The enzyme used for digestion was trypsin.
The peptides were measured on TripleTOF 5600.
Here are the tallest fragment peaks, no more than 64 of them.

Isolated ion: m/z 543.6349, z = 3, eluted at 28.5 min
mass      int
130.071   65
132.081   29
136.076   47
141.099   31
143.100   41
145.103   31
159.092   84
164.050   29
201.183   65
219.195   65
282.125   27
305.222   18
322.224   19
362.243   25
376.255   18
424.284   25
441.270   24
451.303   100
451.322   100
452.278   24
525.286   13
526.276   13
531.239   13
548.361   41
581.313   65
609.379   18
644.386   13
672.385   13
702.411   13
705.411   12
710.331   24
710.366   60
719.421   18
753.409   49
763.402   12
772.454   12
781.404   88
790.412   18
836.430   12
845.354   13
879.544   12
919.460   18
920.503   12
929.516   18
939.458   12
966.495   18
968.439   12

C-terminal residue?
The residue is lysine (K).

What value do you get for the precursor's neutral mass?
1627.883 Da. Working: subtract the proton mass 1.00728 from the m/z, then multiply by 3.

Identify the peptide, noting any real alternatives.
1. [iTRAQ8plex]-FEEAWNPK[iTRAQ8plex] - 99%

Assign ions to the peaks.
159.092: immonium W
424.284: a1+
451.322: y1+
452.278: b1+
548.361: y2+
581.313: b2+
710.366: b3+
753.409: a4+
763.402: b4-H2O+
781.404: b4+

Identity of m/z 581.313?
The peak at m/z 581.313 belongs to b2+, i.e. the first 2 residues (FE), charge 1+.

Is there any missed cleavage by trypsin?
Count: 0.

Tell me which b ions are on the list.
b1, b2, b3 and b4.

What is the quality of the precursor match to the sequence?
Since the calculated m/z is 543.6346, the error works out to +0.6 ppm.